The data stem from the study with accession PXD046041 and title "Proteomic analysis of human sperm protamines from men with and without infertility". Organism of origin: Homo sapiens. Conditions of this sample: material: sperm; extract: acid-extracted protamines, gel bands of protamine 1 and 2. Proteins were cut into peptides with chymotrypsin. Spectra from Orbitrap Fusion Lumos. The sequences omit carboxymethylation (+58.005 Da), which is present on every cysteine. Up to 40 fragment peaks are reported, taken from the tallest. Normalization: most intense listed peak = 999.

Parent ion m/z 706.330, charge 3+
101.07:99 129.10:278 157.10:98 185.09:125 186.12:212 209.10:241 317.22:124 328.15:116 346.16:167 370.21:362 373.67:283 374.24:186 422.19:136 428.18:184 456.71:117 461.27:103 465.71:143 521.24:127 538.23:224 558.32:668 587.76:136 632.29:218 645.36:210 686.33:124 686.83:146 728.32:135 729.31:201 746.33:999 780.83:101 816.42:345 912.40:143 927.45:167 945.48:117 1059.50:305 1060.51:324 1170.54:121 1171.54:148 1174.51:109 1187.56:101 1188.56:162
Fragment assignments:
mz,ion
317.22,y3+
374.24,y4+
461.27,y5+
558.32,y6+
645.36,y7+
816.42,y9+
1059.50,y11+
1187.56,y12+
686.33,y14++
209.10,b2+
346.16,b3+
632.29,b6+
746.33,b7+
373.67,b7++
422.19,b8++
465.71,b9++
927.45,y10-NH3+
1170.54,y12-NH3+
328.15,b3-H2O+
728.32,b7-H2O+
729.31,b7-NH3+
912.40,b9-H2O+
456.71,b9-H2O++
157.10,int. PS-CO
185.09,int. PS
186.12,int. GK
370.21,int. PSGK
428.18,int. PSQD
101.07,imm. Q
686.83,y14++ iso1
1060.51,y11+ iso1
1171.54,y12-NH3+ iso1
Possible sequences:
1) AHHGTQNPSQDQGNSPSGKGL | 99%
Chemical formula: C85H133N31O33
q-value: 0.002
Peptide ends: one end was not made by the enzyme